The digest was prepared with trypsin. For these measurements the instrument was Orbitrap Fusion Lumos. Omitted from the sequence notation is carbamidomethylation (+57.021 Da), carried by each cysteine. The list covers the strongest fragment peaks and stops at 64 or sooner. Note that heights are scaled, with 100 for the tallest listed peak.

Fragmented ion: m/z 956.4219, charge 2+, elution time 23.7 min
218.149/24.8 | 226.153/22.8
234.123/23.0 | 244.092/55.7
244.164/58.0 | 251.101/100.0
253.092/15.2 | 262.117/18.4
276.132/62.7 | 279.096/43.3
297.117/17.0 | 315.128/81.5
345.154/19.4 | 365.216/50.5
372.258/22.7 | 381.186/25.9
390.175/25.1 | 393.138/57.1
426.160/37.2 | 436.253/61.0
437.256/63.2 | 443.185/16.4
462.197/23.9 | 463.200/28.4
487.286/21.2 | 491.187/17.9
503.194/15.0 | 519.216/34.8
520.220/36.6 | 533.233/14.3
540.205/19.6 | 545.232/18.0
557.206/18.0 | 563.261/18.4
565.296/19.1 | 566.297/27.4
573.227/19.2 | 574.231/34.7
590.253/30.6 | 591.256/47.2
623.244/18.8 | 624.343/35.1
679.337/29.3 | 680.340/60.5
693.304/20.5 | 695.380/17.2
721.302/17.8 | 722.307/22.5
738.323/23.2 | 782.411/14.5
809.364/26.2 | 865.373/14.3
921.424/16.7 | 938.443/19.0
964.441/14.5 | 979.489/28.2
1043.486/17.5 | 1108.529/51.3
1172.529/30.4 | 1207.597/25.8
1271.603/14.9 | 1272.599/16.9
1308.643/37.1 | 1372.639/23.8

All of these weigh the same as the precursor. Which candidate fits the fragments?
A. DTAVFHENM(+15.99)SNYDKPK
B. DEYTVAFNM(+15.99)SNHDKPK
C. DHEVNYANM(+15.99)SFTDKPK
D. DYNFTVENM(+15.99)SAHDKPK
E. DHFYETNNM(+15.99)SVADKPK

The peptide is DYNFTVENM(+15.99)SAHDKPK (D). Tally of matched b and y ions: 3 for A, 4 for B, 4 for C, 13 for D and 4 for E.

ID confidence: 99%
Peak labels: 226.15 [y2-H2O]; 244.16 [y2]; 251.10 [a2]; 279.10 [b2]; 372.26 [y3]; 381.19 [internal HDK]; 393.14 [b3]; 487.29 [y4]; 540.21 [b4]; 623.24 [b5-H2O]; 624.34 [y5]; 695.38 [y6]; 722.31 [b6-H2O]; 782.41 [y7]; 979.49 [y9-CH4SO]; 1043.49 [y9]; 1108.53 [y10-CH4SO]; 1172.53 [y10]; 1207.60 [y11-CH4SO]; 1271.60 [y11]; 1272.60 [y11 M+1]; 1308.64 [y12-CH4SO]; 1372.64 [y12]